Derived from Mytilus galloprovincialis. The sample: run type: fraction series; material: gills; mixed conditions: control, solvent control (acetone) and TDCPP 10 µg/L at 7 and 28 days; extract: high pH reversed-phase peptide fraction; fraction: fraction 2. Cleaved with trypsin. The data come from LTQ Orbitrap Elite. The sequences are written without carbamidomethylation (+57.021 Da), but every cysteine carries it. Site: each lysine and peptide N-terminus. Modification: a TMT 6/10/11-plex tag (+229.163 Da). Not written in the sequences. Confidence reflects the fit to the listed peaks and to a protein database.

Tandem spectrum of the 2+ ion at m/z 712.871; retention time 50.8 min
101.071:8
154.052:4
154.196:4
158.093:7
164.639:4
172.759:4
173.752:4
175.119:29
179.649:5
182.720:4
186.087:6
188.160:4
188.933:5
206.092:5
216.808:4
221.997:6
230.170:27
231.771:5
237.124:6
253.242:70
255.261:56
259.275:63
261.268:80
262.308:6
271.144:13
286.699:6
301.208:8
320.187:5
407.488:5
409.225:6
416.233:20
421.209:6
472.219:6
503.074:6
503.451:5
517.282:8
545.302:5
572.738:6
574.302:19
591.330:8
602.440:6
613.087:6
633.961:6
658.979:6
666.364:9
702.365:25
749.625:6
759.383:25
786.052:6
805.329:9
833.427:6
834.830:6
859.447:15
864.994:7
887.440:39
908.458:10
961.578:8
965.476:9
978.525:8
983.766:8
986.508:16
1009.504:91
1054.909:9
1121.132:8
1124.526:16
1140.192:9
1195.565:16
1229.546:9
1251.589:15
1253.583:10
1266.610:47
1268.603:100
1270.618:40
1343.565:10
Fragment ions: {"1009.504": "y9", "887.440": "b7", "175.119": "y1", "230.170": "whole tag", "759.383": "b6", "702.365": "b5", "416.233": "b2", "574.302": "b4", "1124.526": "y10", "986.508": "b8", "859.447": "a7", "908.458": "y8", "666.364": "y5", "101.071": "imm Q", "517.282": "b3", "301.208": "b1", "158.093": "y1-NH3", "833.427": "y7-H2O"}
Peptide: ADTGQGQVTYR
How sure: 99%
Alternative assignments: none in contention
Modifications: only the fixed ones; Elemental formula: C57[13C]4H98N17[15N]O21; Source protein: Upstream stimulatory factor (MGAL_10B045690, A0A8B6DLM5); Protein's organism: Mytilus galloprovincialis; Precursor neutral mass: 1423.727 Da